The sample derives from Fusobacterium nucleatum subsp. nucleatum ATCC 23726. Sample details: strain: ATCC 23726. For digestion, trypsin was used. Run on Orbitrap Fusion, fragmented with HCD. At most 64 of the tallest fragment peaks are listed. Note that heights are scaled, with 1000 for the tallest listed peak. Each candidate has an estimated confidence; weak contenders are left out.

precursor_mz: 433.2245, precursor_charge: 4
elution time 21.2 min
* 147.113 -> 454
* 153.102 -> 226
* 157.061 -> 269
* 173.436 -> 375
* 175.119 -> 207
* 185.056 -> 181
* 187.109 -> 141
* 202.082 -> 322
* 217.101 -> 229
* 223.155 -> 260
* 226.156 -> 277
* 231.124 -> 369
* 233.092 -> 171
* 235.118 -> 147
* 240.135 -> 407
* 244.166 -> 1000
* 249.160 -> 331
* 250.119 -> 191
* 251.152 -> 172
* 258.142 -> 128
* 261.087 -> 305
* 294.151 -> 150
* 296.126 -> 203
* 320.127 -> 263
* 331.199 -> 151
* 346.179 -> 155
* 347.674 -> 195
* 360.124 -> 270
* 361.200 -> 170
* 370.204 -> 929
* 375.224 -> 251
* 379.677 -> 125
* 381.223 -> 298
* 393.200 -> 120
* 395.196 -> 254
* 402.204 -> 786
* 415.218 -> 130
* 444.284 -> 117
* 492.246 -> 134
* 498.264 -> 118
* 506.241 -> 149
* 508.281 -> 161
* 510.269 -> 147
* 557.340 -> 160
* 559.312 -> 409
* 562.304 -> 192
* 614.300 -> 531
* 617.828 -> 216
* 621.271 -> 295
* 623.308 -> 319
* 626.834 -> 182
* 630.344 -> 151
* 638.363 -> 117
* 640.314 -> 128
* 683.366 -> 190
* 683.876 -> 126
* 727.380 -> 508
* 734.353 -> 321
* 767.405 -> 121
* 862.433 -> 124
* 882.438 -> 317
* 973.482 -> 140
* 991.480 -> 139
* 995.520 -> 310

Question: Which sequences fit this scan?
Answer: SNYLEKLDEEKHPK 0.98

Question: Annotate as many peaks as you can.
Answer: 244.17: y2 | 147.11: y1 | 202.08: b2 | 882.44: y7 | 995.52: y8 | 381.22: y3 | 226.16: y2-H2O | 617.83: y10-H2O 2+ | 562.30: y9 2+ | 683.37: y11 2+ | 626.83: y10 2+ | 185.06: b2-NH3 | 510.27: y12 3+ | 767.41: y6 | 498.26: y8 2+ | 638.36: y5

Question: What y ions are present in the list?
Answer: y1, y2, y3, y5, y6, y7, y8, y9, y10, y11 and y12.

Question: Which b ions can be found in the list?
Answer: b2.